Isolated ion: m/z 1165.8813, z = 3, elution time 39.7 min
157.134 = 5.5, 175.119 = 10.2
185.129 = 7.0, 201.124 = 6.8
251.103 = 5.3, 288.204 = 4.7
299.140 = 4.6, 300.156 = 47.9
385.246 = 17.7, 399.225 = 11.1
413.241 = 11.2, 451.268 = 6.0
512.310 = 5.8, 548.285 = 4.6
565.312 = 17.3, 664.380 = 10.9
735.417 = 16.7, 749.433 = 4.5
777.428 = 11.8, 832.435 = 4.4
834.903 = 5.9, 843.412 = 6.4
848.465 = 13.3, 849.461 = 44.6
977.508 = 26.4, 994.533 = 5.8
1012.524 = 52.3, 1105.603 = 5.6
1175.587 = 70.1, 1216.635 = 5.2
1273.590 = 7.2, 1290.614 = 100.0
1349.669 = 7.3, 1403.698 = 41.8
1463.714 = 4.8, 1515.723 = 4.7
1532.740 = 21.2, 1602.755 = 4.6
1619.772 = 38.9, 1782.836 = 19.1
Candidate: IADIVQHAEKEDNSYYSEIDYYNAVNYLR, 0.99
Modified residues: none | Share of listed intensity explained: 96% | Backbone bonds with an ion: 24 of 28 | Taxon: Flavobacterium johnsoniae | Order not fixed by the main ion series: I1-A2, Q6-H7, E11-D12, S14-Y15
Peak labels: 157.134 a2, 175.119 y1, 185.129 b2, 251.103 internal SY, 288.204 y2, 300.156 b3, 385.246 a4, 399.225 internal ADIV, 413.241 b4, 451.268 y3, 512.310 b5, 548.285 y4-NH3, 565.312 y4, 664.380 y5, 735.417 y6, 749.433 a7, 777.428 b7, 832.435 y7-NH3, 848.465 b8, 849.461 y7, 977.508 b9, 1012.524 y8, 1105.603 b10, 1175.587 y9, 1216.635 b11-H2O, 1273.590 y10-NH3, 1290.614 y10, 1349.669 b12, 1403.698 y11, 1463.714 b13, 1515.723 y12-NH3, 1532.740 y12, 1602.755 y13-NH3, 1619.772 y13, 1782.836 y14

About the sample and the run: Organism(s): Flavobacterium johnsoniae UW101. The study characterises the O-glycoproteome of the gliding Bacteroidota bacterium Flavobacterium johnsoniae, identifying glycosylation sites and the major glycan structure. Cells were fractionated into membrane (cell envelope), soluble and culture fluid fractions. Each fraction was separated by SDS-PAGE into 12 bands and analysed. Recorded for this sample: strain: UW101; extract: SDS-PAGE gel bands, trypsin digest. The protein sample was treated with trypsin for digestion. These spectra were measured on Orbitrap Fusion Lumos.